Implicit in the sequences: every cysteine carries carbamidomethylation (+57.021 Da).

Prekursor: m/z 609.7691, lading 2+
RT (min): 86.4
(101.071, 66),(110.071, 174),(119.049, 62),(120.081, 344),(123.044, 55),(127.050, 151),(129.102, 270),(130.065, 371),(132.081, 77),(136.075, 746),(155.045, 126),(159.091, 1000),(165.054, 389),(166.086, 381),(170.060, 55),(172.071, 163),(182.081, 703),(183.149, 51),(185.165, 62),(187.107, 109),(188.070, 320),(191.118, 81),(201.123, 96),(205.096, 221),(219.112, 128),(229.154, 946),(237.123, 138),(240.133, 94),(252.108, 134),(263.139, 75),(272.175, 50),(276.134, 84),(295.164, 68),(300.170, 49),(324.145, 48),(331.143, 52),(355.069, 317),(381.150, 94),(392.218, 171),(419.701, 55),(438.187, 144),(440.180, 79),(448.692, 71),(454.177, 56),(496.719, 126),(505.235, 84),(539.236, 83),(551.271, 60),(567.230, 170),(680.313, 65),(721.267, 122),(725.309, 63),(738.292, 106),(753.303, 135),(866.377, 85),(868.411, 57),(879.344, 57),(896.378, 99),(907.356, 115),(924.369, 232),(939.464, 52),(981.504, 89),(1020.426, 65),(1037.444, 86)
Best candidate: GNWENHWIY
Est. probability: 0.98
Close rivals: none close
Chemical formula: C58H71N15O15 | Calculated monoisotopic mass: 1217.5254 Da | Precursor mass error: -1.4 ppm | Share of listed intensity explained: 39% | Source protein: Aquaporin-4 (AQP4, P55087) | Residues: 225-233 | Neutral mass: 1217.524 Da | Peptide ends: one end was not made by the enzyme
Identified fragments:
m/z 182.081: y1
m/z 295.164: y2
m/z 172.071: b2
m/z 738.292: b6
m/z 924.369: b7
m/z 1037.444: b8
m/z 155.045: b2-17
m/z 721.267: b6-17
m/z 454.177: b7-17^2+
m/z 1020.426: b8-17
m/z 896.378: a7
m/z 381.150: int(ENH)
m/z 438.187: int(NHW)
m/z 551.271: int(NHWI)
m/z 567.230: int(WENH)
m/z 110.071: imm H
m/z 136.075: imm Y
m/z 159.091: imm W

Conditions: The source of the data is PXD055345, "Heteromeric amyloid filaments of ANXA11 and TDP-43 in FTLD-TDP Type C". The sample is from Homo sapiens. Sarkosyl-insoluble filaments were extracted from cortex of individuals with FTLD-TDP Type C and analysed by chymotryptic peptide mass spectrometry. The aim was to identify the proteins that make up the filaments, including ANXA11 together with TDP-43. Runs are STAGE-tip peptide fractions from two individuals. Conditions of this sample: material: prefrontal cortex, sarkosyl-insoluble filament extract; clinical group: FTLD-TDP type C; extract: sarkosyl-insoluble, chymotrypsin digest; fraction: 4. The protein sample was treated with chymotrypsin for digestion. Fragmentation by HCD; spectra measured on Q Exactive Plus.